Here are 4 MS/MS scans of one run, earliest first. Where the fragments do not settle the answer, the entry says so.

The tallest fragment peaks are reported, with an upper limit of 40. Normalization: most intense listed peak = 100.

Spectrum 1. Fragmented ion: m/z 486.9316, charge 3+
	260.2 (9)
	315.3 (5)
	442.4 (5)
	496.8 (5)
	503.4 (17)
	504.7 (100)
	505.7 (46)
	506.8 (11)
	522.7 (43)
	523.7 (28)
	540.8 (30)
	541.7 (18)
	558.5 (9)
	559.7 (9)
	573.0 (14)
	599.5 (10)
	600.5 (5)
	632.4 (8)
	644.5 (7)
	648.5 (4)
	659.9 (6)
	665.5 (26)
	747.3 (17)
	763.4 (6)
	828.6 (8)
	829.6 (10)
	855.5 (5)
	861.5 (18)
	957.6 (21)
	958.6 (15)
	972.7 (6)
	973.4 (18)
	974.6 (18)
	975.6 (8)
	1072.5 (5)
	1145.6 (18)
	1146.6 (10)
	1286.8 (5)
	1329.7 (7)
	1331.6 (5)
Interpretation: LELENRLSDLEK (40%) / KGFHLFGGFHRR (5%)
Different peptides fit this precursor.
Fragment matches (top candidate):
	260.2 (9) = z2 or c2
	315.3 (5) = unknown
	442.4 (5) = unknown
	496.8 (5) = unknown
	503.4 (17) = unknown
	504.7 (100) = unknown
	505.7 (46) = unknown
	506.8 (11) = unknown
	522.7 (43) = unknown
	523.7 (28) = unknown
	540.8 (30) = unknown
	541.7 (18) = unknown
	558.5 (9) = unknown
	559.7 (9) = unknown
	573.0 (14) = unknown
	599.5 (10) = unknown
	600.5 (5) = unknown
	632.4 (8) = unknown
	644.5 (7) = unknown
	648.5 (4) = unknown
	659.9 (6) = unknown
	665.5 (26) = z11 2+ or c11 2+
	747.3 (17) = unknown
	763.4 (6) = unknown
	828.6 (8) = unknown
	829.6 (10) = unknown
	855.5 (5) = unknown
	861.5 (18) = unknown
	957.6 (21) = unknown
	958.6 (15) = z8
	972.7 (6) = c8
	973.4 (18) = unknown
	974.6 (18) = unknown
	975.6 (8) = unknown
	1072.5 (5) = unknown
	1145.6 (18) = unknown
	1146.6 (10) = unknown
	1286.8 (5) = unknown
	1329.7 (7) = unknown
	1331.6 (5) = unknown

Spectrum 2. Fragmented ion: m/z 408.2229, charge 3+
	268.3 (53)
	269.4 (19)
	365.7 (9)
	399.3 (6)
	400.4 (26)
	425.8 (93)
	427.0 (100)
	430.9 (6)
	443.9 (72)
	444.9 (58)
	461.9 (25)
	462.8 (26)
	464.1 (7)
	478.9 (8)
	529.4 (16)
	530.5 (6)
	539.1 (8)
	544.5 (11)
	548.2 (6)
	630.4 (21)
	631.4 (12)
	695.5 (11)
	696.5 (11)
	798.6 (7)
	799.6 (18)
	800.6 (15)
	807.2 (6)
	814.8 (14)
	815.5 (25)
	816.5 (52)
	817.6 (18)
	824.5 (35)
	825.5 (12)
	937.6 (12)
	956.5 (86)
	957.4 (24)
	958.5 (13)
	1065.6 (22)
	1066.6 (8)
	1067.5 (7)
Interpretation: HLNPDTELKR (95%)
PTMs: none
Calculated monoisotopic mass: 1221.6466 Da
Precursor mass error: +0.2 ppm
Source protein: Ribosome quality control complex subunit TCF25 (Tcf25, Q8R3L2)
Fragment matches:
	268.3 (53) = c2
	269.4 (19) = unknown
	365.7 (9) = unknown
	399.3 (6) = unknown
	400.4 (26) = z3
	425.8 (93) = unknown
	427.0 (100) = unknown
	430.9 (6) = unknown
	443.9 (72) = unknown
	444.9 (58) = unknown
	461.9 (25) = unknown
	462.8 (26) = unknown
	464.1 (7) = unknown
	478.9 (8) = unknown
	529.4 (16) = z4
	530.5 (6) = unknown
	539.1 (8) = unknown
	544.5 (11) = unknown
	548.2 (6) = unknown
	630.4 (21) = z5
	631.4 (12) = unknown
	695.5 (11) = c6
	696.5 (11) = unknown
	798.6 (7) = unknown
	799.6 (18) = unknown
	800.6 (15) = unknown
	807.2 (6) = unknown
	814.8 (14) = unknown
	815.5 (25) = unknown
	816.5 (52) = unknown
	817.6 (18) = unknown
	824.5 (35) = c7
	825.5 (12) = unknown
	937.6 (12) = c8
	956.5 (86) = z8
	957.4 (24) = unknown
	958.5 (13) = unknown
	1065.6 (22) = c9
	1066.6 (8) = unknown
	1067.5 (7) = unknown

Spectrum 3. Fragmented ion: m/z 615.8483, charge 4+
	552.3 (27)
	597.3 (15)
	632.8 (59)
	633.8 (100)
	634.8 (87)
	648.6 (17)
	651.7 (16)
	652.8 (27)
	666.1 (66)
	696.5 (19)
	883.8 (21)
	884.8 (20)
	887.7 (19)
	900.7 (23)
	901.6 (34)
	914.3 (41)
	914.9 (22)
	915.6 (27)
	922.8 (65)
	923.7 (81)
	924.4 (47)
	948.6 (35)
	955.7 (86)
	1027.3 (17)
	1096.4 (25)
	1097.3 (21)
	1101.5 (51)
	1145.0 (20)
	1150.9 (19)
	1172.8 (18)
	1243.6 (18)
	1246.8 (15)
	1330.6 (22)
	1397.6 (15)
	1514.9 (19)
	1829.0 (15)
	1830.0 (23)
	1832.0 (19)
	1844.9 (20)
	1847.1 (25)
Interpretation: RPLPALPVSEAPAPSPAPSPAPGRK (60%)
Fragment matches:
	552.3 (27) = c5
	597.3 (15) = unknown
	632.8 (59) = unknown
	633.8 (100) = unknown
	634.8 (87) = unknown
	648.6 (17) = unknown
	651.7 (16) = unknown
	652.8 (27) = unknown
	666.1 (66) = unknown
	696.5 (19) = z7
	883.8 (21) = c18 2+
	884.8 (20) = unknown
	887.7 (19) = unknown
	900.7 (23) = unknown
	901.6 (34) = unknown
	914.3 (41) = unknown
	914.9 (22) = unknown
	915.6 (27) = unknown
	922.8 (65) = unknown
	923.7 (81) = unknown
	924.4 (47) = unknown
	948.6 (35) = c9
	955.7 (86) = z20 2+
	1027.3 (17) = unknown
	1096.4 (25) = z23 2+
	1097.3 (21) = unknown
	1101.5 (51) = unknown
	1145.0 (20) = z24 2+
	1150.9 (19) = unknown
	1172.8 (18) = unknown
	1243.6 (18) = unknown
	1246.8 (15) = unknown
	1330.6 (22) = unknown
	1397.6 (15) = unknown
	1514.9 (19) = unknown
	1829.0 (15) = unknown
	1830.0 (23) = unknown
	1832.0 (19) = unknown
	1844.9 (20) = unknown
	1847.1 (25) = unknown

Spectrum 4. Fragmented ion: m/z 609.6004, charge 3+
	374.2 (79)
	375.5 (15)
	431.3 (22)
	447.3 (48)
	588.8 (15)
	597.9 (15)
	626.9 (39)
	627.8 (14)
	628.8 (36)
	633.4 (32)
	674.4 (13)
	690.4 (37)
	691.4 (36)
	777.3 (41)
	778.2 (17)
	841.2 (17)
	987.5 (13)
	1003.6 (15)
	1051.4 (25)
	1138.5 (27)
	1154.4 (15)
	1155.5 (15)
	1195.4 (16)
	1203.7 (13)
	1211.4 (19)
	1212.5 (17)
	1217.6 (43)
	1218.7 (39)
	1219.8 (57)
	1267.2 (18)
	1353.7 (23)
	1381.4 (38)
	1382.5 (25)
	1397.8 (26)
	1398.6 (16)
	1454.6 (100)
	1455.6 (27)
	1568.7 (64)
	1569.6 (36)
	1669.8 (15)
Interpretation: not identified

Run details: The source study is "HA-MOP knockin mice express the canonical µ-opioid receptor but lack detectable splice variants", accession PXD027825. Species: Mus musculus. The sample: material: brain HA immunoprecipitate, HA-MOP gel band; genotype: HA-MOP knock-in (HA-tagged Oprm1); treatment: morphine; dose: 30 mg/kg i.p; time: 30 min; extract: anti-HA immunoprecipitation, in-gel tryptic digest. The digesting enzyme was trypsin. The instrument in this experiment was LTQ Orbitrap Velos; ions were fragmented by ETD. Low-resolution MS/MS; allow 0.5 m/z on fragment masses.